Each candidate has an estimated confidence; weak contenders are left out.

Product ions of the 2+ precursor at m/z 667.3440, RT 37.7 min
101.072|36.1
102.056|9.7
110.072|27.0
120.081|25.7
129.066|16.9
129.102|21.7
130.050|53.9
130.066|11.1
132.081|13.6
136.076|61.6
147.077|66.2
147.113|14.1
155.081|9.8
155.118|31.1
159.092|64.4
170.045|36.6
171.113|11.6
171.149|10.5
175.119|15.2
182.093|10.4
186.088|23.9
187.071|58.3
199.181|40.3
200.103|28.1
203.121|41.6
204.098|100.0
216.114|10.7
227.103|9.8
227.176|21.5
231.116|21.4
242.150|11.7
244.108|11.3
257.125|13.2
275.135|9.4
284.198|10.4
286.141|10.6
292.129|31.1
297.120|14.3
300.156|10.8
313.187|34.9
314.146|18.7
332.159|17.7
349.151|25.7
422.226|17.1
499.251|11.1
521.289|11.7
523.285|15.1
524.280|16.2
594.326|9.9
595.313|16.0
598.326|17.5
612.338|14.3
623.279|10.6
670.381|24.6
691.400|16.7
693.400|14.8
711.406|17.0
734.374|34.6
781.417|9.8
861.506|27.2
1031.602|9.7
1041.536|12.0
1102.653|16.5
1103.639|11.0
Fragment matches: 147.077 is y1+, 204.098 is y2+, 275.135 is y3+, 332.159 is y4+, 623.279 is y6+, 200.103 is b2+, 313.187 is b3+, 612.338 is b6+, 711.406 is b7+, 129.066 is y1-H2O+, 130.050 is y1-NH3+, 186.088 is y2-H2O+, 187.071 is y2-NH3+, 257.125 is y3-H2O+, 314.146 is y4-H2O+, 182.093 is b2-H2O+, 523.285 is b5-H2O+, 594.326 is b6-H2O+, 595.313 is b6-NH3+, 693.400 is b7-H2O+, 1041.536 is b10-H2O+, 101.072 is a1+, 171.113 is AV internal, 199.181 is II-CO internal, 227.176 is II internal, 286.141 is DAV internal, 292.129 is YQ internal, 300.156 is IDA internal, 349.151 is YQG internal, 136.076 is imm. Y
Candidate sequences:
* QAIIDAVYQGAGQ (near certain)
Modifications: none | Theoretical neutral mass: 1332.6674 Da | Share of listed intensity explained: 56% | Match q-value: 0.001 | Residues whose order the peaks leave open: Q1-A2, I4-A6, Y8-Q9

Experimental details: Peptides were generated by digestion with trypsin. Run on Q Exactive.